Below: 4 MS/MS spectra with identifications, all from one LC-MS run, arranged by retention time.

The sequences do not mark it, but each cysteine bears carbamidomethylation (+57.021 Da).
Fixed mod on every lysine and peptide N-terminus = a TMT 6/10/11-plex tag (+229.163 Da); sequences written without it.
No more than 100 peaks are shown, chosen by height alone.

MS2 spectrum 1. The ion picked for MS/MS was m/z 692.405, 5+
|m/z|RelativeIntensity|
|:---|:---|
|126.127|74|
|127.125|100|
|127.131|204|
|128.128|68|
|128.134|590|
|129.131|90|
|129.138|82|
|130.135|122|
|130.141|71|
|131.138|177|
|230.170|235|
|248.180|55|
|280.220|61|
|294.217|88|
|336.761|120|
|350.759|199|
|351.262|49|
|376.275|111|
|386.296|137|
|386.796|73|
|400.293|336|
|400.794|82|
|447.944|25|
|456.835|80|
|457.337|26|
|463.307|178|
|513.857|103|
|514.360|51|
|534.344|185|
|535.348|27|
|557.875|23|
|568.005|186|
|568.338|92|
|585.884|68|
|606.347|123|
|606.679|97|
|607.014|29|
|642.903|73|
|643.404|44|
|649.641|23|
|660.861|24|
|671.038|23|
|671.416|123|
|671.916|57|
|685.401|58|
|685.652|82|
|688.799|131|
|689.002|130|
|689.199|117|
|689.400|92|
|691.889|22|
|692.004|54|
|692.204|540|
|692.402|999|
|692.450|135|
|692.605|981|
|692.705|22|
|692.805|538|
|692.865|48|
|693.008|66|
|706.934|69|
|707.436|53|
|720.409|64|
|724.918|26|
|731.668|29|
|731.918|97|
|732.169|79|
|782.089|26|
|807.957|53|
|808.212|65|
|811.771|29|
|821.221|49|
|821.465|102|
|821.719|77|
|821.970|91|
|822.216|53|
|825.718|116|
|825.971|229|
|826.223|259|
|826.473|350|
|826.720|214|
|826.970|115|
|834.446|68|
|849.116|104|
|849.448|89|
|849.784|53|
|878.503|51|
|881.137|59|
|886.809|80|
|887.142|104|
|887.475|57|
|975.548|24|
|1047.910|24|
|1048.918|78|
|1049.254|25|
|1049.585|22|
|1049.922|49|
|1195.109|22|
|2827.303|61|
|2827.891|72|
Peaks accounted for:
126.127,reporter
127.125,reporter
127.131,reporter
128.128,reporter
128.134,reporter
129.131,reporter
129.138,reporter
130.135,reporter
130.141,reporter
131.138,reporter
230.170,intact tag
294.217,b1²⁺
350.759,b2²⁺
351.262,b2²⁺ iso1
376.275,y1
400.293,b3²⁺
400.794,b3²⁺ iso1
456.835,b4²⁺
457.337,b4²⁺ iso1
463.307,y2
513.857,b5²⁺
514.360,b5²⁺ iso1
534.344,y3
535.348,y3 iso1
568.005,y12³⁺
568.338,y12³⁺ iso1
585.884,b7²⁺
606.347,y13³⁺
606.679,y13³⁺ iso1
607.014,y13³⁺ iso2
642.903,b8²⁺
643.404,b8²⁺ iso1
671.416,b9²⁺
671.916,b9²⁺ iso1
688.799,prec-NH3⁵⁺
689.002,prec-NH3⁵⁺ iso1
689.199,prec-NH3⁵⁺ iso2
689.400,prec-NH3⁵⁺ iso3
692.204,prec⁵⁺
692.402,prec⁵⁺ iso1
692.605,prec⁵⁺ iso2
692.805,prec⁵⁺ iso3
706.934,b10²⁺
707.436,b10²⁺ iso1
720.409,y5
782.089,y19³⁺
834.446,y6
849.116,y21³⁺
849.448,y21³⁺ iso1
849.784,y21³⁺ iso2
878.503,b13²⁺
886.809,y22³⁺
887.142,y22³⁺ iso1
887.475,y22³⁺ iso2
Top hit: KLVINSGNGAVEDRKPSGLNGEASK picked at isotope +1
P(correct): 0.98
Theoretical neutral mass: 3455.9872 Da
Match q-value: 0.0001
Protein: CD44 antigen (CD44, P16070)

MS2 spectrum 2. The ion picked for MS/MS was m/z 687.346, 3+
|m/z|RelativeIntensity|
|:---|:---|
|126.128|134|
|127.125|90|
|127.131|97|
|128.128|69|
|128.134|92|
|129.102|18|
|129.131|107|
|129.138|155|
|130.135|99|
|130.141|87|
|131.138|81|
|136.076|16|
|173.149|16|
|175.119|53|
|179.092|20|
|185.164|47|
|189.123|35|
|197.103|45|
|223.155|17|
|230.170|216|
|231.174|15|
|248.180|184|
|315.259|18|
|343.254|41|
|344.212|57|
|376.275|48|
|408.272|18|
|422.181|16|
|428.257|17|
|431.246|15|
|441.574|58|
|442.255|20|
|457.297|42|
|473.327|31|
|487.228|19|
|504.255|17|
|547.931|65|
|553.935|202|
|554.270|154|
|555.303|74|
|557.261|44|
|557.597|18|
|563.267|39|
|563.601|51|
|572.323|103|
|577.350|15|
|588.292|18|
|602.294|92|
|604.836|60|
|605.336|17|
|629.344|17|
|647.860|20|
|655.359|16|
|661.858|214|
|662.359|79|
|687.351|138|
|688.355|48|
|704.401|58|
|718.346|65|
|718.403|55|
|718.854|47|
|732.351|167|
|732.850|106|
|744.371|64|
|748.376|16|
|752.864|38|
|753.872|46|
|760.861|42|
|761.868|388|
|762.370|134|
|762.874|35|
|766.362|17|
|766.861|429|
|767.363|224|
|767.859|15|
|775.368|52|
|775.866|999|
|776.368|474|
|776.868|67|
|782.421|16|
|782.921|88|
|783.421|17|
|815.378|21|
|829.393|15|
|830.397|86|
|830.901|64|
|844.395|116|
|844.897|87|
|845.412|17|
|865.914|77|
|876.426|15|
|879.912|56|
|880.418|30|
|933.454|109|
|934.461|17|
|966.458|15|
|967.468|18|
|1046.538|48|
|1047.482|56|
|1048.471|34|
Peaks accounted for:
126.128,reporter
127.125,reporter
127.131,reporter
128.128,reporter
128.134,reporter
129.131,reporter
129.138,reporter
130.135,reporter
130.141,reporter
131.138,reporter
136.076,imm Y
189.123,y2
230.170,intact tag
231.174,intact tag iso1
344.212,b1
457.297,b2
504.255,internal RPYS
572.323,b3
602.294,b9²⁺
732.351,b11²⁺
732.850,b11²⁺ iso1
744.371,b5
766.861,b12-H2O²⁺
767.363,b12-H2O²⁺ iso1
767.859,b12-H2O²⁺ iso2
775.866,b12²⁺
776.368,b12²⁺ iso1
776.868,b12²⁺ iso2
844.395,b13²⁺
844.897,b13²⁺ iso1
845.412,b6
879.912,b14²⁺
880.418,b14²⁺ iso1
1047.482,b8
Top hit: NIDDGTSDRPYSHALVA
P(correct): 0.98
Theoretical neutral mass: 2059.0173 Da
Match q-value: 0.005
Protein: Large ribosomal subunit protein eL27 (RPL27, P61353)
Termini: one end was not made by the enzyme

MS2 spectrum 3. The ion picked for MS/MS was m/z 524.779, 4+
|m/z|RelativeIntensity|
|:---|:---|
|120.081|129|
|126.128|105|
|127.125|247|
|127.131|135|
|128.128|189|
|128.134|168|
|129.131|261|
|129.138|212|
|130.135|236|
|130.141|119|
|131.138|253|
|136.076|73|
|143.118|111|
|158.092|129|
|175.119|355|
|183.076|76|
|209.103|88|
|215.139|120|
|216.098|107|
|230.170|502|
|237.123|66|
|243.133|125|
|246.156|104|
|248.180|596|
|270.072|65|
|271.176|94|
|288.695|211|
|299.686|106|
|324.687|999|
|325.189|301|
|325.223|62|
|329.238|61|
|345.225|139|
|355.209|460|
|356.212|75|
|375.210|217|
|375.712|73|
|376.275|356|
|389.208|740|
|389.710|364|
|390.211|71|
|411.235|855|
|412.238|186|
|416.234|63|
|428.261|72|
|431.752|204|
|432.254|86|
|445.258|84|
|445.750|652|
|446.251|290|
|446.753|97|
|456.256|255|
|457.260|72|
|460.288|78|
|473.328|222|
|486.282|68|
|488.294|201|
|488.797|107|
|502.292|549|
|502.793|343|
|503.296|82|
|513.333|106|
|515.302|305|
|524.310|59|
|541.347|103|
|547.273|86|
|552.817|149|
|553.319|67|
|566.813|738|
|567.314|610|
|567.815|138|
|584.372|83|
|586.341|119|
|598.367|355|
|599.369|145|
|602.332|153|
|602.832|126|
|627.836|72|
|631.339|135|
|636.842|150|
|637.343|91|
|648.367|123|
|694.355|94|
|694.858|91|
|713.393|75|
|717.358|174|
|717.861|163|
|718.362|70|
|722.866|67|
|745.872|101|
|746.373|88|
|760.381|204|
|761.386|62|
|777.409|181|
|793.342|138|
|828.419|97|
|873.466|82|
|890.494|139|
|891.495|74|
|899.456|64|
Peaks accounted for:
120.081,imm F
126.128,reporter
127.125,reporter
127.131,reporter
128.128,reporter
128.134,reporter
129.131,reporter
129.138,reporter
130.135,reporter
130.141,reporter
131.138,reporter
158.092,y1-NH3
175.119,y1
230.170,intact tag
246.156,y2
324.687,b3²⁺
325.189,b3²⁺ iso1
345.225,y3
389.208,b4²⁺
389.710,b4²⁺ iso1
390.211,b4²⁺ iso2
428.261,y4-CH4SO
445.750,b5²⁺
446.251,b5²⁺ iso1
446.753,b5²⁺ iso2
502.292,b6²⁺
502.793,b6²⁺ iso1
503.296,b6²⁺ iso2
541.347,y5-CH4SO
566.813,b7²⁺
567.314,b7²⁺ iso1
567.815,b7²⁺ iso2
598.367,y6-CH4SO
599.369,y6-CH4SO iso1
631.339,b3-NH3
648.367,b3
713.393,y7-CH4SO
760.381,b4-NH3
761.386,b4-NH3 iso1
777.409,b4
873.466,b5-NH3
890.494,b5
891.495,b5 iso1
Top hit: RFDEILEVSDGIM[Oxidation]VAR picked at isotope +1
P(correct): 0.90
Theoretical neutral mass: 2094.0982 Da
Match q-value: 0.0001
Protein: Pyruvate kinase PKLR (PKLR, P30613)

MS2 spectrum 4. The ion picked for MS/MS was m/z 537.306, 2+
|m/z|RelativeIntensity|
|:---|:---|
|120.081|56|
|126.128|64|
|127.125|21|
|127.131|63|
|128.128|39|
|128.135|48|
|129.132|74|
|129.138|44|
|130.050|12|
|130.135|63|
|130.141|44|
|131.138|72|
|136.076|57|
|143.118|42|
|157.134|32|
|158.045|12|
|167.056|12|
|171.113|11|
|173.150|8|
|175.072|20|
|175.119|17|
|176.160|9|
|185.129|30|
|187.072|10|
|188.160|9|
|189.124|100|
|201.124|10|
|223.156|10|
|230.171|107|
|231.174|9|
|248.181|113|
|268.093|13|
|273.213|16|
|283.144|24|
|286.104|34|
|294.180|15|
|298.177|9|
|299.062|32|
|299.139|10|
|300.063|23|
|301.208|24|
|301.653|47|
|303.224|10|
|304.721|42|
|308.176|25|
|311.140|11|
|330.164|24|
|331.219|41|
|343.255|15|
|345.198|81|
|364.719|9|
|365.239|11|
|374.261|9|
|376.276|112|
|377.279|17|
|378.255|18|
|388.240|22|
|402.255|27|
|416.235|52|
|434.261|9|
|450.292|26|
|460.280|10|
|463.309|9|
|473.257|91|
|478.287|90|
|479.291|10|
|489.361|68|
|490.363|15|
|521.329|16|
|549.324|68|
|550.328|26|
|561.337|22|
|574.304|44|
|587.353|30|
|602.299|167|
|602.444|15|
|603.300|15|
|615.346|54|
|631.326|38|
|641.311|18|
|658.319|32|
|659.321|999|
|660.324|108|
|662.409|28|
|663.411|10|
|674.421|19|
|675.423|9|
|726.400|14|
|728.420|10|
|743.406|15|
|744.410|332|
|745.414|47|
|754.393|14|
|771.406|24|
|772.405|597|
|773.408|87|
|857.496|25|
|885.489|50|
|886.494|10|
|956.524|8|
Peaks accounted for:
126.128,reporter
127.125,reporter
127.131,reporter
128.128,reporter
128.135,reporter
129.132,reporter
129.138,reporter
130.135,reporter
130.141,reporter
131.138,reporter
157.134,internal LA-CO
171.113,y2-H2O
185.129,internal LA
187.072,internal GE
189.124,y2
230.171,intact tag
231.174,intact tag iso1
345.198,b1
388.240,a2
416.235,b2
473.257,b3
574.304,a4
602.299,b4
603.300,b4 iso1
631.326,a5
641.311,b5-H2O
659.321,b5
660.324,b5 iso1
744.410,a6
745.414,a6 iso1
754.393,b6-H2O
772.405,b6
773.408,b6 iso1
857.496,a7
885.489,b7
886.494,b7 iso1
956.524,b8
Top hit: DAGEGLLAV
P(correct): 0.99
Theoretical neutral mass: 1072.5967 Da
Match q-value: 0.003
Termini: one end was not made by the enzyme

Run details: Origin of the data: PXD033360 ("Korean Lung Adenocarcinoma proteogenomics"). The origin of the sample is Homo sapiens. Sample details: material: lung tissue; clinical group: never-smoker lung adenocarcinoma without EGFR or ALK alteration; extract: tryptic peptides, high-pH reversed-phase fraction, global proteome; fraction: 19. For digestion, trypsin was used. MS2 spectra: HCD, acquired on Q Exactive.